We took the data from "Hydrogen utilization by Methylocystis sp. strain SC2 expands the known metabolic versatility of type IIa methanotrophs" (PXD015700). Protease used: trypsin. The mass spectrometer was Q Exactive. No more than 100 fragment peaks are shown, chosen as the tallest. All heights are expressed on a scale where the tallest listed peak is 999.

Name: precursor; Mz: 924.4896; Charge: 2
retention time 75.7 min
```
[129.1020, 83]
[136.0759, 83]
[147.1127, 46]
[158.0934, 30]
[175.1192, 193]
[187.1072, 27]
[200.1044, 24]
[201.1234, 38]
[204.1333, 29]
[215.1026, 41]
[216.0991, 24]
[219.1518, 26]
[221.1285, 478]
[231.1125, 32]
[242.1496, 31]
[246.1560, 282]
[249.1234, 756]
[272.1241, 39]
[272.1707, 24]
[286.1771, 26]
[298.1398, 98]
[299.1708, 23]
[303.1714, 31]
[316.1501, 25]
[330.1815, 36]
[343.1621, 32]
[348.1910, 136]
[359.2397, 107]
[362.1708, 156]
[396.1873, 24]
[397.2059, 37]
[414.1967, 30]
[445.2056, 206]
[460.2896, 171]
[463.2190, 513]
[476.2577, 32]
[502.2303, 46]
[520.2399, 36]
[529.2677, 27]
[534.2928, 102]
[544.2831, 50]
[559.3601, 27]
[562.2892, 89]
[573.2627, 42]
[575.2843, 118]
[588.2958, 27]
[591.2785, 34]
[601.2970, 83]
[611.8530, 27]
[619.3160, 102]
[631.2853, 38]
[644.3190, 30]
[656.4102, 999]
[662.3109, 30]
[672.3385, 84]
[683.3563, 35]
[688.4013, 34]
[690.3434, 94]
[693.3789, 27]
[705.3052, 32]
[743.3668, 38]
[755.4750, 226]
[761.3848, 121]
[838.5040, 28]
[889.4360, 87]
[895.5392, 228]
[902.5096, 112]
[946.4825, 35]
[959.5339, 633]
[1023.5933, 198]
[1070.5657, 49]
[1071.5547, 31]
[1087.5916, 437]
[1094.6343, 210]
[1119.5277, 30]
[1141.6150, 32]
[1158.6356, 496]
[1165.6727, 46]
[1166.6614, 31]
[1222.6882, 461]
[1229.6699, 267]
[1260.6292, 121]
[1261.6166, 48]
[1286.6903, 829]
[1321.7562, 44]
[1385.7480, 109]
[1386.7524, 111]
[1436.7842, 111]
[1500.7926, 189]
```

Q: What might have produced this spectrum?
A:
1. TFVDVGAAQGM(+15.99)VPVTIAR | 0.99

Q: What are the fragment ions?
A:
ion	m/z
y1-NH3+	158.0934
y1+	175.1192
internal VD-CO	187.1072
internal AQ	200.1044
internal VT	201.1234
internal VD	215.1026
a2+	221.1285
b2-H2O+	231.1125
y2+	246.1560
b2+	249.1234
internal DVG	272.1241
internal TIA	286.1771
internal VGAA	299.1708
b3-H2O+	330.1815
internal DVGA	343.1621
b3+	348.1910
y3+	359.2397
internal FVD	362.1708
b4-H2O+	445.2056
y4+	460.2896
b4+	463.2190
a5+	534.2928
b5-H2O+	544.2831
y5+	559.3601
b5+	562.2892
b6-H2O+	601.2970
b6+	619.3160
y6+	656.4102
b7-H2O+	672.3385
b7+	690.3434
y14++	693.3789
b8-H2O+	743.3668
y7+	755.4750
b8+	761.3848
b9+	889.4360
y9-CH4SO+	895.5392
y8+	902.5096
y9+	959.5339
y10-CH4SO+	1023.5933
y10-NH3+	1070.5657
y10+	1087.5916
y11-CH4SO+	1094.6343
y11-NH3+	1141.6150
y11+	1158.6356
y12-CH4SO+	1165.6727
y13-CH4SO+	1222.6882
y12+	1229.6699
y13+	1286.6903
y14-CH4SO+	1321.7562
y14+	1385.7480
y14+ isotope	1386.7524
y15-CH4SO+	1436.7842
y15+	1500.7926

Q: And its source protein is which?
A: Methyltransferase (EHO51_08145, A0A3G8M5N3, Methylocystis rosea), residues 171 to 188 (shared; other genes: 1).

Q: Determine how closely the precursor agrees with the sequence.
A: m/z calculated: 924.4878. Resulting error: +1.9 ppm.